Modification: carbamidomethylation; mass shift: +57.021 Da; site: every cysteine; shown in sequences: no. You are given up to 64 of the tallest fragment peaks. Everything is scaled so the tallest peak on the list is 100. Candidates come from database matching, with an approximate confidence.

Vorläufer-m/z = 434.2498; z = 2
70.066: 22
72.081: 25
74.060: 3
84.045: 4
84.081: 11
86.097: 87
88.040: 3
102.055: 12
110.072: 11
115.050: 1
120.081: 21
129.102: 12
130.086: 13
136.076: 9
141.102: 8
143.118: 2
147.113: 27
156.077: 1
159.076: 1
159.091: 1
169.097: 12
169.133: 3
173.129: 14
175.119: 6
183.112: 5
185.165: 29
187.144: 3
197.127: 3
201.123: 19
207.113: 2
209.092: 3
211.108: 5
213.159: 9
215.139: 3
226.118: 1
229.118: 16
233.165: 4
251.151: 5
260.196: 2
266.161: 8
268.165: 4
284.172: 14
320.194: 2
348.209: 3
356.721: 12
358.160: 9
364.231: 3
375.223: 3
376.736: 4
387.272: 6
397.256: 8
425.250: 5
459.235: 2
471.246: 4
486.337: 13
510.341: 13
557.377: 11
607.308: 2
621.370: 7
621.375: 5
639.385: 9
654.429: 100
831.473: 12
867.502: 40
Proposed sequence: (fo)-SLELLHK
P(correct): 80%
Other possibilities: S(fo)LELLHK 10%
Ion assignments (first sequence): Imm-L/I 86.097 | y1 147.113 | a2 201.123 | b2 229.118 | y2 284.172 | y1-NH3 130.086 | y4 510.341 | Imm-E 102.055 | y1-H2O 129.102 | Imm-K-NH3 84.081 | Imm-H 110.072 | y5 639.385 | b3 358.160 | y3 397.256 | y2-H2O 266.161 | y5-H2O 621.370 | b2-H2O 211.108 | p-H2O(2+) 425.250 | y6(2+) 376.736 | b4 471.246 | Imm-E-H2O 84.045 | a1 88.040 | y5(2+) 320.194

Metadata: Sample from Arabidopsis thaliana. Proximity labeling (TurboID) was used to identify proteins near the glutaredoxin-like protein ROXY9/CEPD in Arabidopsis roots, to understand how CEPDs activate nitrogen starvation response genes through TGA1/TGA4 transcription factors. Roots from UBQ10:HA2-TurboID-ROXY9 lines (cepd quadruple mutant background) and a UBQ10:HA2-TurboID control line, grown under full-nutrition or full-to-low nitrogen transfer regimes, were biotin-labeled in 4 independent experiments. The sample: strain: Col-0; material: root; treatment: biotin 150 µM, 1 h; extract: streptavidin pull-down of biotinylated proteins. The protease used was trypsin. Instrument for these spectra: Q Exactive HF. These are deconvoluted peaks, so an ion of higher charge, the precursor included, can appear at its 1+ m/z.